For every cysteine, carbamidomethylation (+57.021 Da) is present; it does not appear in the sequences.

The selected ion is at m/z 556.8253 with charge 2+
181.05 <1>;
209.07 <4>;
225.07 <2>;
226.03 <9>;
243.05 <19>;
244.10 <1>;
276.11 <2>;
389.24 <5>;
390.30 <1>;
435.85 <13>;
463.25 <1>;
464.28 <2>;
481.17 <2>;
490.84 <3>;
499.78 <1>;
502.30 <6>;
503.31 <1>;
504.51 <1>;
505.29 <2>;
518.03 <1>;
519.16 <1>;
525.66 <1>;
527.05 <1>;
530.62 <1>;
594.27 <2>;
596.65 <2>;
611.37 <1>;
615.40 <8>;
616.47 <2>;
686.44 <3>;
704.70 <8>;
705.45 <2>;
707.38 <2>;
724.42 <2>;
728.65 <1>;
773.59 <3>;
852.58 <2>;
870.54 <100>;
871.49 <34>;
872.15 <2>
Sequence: NQPSALILTR (99%)
Modified residues: none; Calculated mass: 1111.6350 Da; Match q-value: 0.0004; Protein match: transketolase (tktA, Q600M4); Protein positions: 486-495; Organism: Mesomycoplasma hyopneumoniae; Measured neutral mass: 1111.636 Da
Peak assignments: 226.03 [b2-NH3+], 243.05 [b2+], 276.11 [y2+], 389.24 [y3+], 390.30 [y3+ isotope], 435.85 [y8++], 481.17 [b5-NH3+], 490.84 [y9-H2O++], 502.30 [y4+], 503.31 [y4+ isotope], 615.40 [y5+], 616.47 [y5+ isotope], 686.44 [y6+], 724.42 [b7+], 773.59 [y7+], 852.58 [y8-H2O+], 870.54 [y8+], 871.49 [y8+ isotope]

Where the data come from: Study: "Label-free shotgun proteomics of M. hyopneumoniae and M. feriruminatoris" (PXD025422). Species listed for the study: Mesomycoplasma hyopneumoniae 232 and Mycoplasma feriruminatoris. Whole-proteome label-free shotgun comparison of a slow-growing mycoplasma (M. hyopneumoniae) and a fast-growing one (M. feriruminatoris) to study proteome features linked to growth rate. Cells of each species were grown in their own medium, lysed with urea or SDS buffer, with two biological replicates per condition and species. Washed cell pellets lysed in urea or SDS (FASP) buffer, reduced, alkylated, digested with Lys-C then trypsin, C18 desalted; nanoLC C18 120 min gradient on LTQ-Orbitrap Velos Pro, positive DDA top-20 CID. The sample: strain: 232; material: cells; medium: Hayflick medium without glucose with 0.5% sodium pyruvate; time: 48 h growth. The digestion used trypsin. Fragment spectra were generated by CID and measured on LTQ Orbitrap Velos. Fragment tolerance: 0.5 m/z.